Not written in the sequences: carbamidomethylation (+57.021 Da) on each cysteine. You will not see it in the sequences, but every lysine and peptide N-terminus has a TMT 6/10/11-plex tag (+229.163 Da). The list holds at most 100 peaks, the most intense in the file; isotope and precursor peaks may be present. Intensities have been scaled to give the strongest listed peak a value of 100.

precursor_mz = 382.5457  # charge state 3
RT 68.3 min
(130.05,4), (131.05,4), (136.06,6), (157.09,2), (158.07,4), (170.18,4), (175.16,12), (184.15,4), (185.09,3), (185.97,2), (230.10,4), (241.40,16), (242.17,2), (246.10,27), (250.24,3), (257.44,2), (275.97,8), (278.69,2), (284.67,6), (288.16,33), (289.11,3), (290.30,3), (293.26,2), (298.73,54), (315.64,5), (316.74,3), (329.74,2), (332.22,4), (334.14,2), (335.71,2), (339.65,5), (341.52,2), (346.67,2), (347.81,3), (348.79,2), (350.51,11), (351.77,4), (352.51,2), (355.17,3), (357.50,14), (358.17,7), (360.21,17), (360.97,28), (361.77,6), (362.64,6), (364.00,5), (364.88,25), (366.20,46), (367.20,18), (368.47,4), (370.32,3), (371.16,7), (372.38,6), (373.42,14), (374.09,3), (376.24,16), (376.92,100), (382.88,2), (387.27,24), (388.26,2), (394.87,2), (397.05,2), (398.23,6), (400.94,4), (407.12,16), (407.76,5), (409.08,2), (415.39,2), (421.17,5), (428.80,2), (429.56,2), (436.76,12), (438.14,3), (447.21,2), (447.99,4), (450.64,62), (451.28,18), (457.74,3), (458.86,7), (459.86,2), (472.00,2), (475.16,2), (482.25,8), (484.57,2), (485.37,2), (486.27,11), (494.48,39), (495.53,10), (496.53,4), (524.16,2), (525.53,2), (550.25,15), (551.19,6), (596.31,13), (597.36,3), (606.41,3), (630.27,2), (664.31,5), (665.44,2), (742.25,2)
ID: HDNYVIR
How sure: 0.98
PTMs: only the fixed ones
Formula: C48[13C]4H81N14[15N]O14
Calculated mass: 1144.6192 Da
Matched intensity: 34%
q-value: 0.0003
Protein: Carbamoyl-phosphate synthase [ammonia], mitochondrial (Cps1, P07756)
Observed mass: 1144.615 Da
Cleavage: one end was not made by the enzyme
Ion assignments:
| m/z | ion |
|---|---|
| 136.06 | immonium Y |
| 175.16 | y1+ |
| 275.97 | y4++ |
| 288.16 | y2+ |
| 298.73 | b3++ |
| 376.92 | parent-H2O+++ |
| 387.27 | y3+ |
| 388.26 | y3+ isotope |
| 482.25 | b2+ |
| 486.27 | b6++ |
| 550.25 | y4+ |
| 551.19 | y4+ isotope |
| 596.31 | b3+ |
| 597.36 | b3+ isotope |
| 664.31 | y5+ |
| 665.44 | y5+ isotope |

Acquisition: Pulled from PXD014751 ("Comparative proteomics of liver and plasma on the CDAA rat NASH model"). Material from Rattus norvegicus was analysed. Sample conditions: strain: Han Wistar (RjHan:WI); time: 12 weeks on diet; diet: CDAA and CSAA animals mixed in one TMT plex. Enzyme used for proteolysis: trypsin. Instrument: Orbitrap Fusion Lumos; fragmentation: CID. The fragment scans are low resolution (about ±0.5 m/z).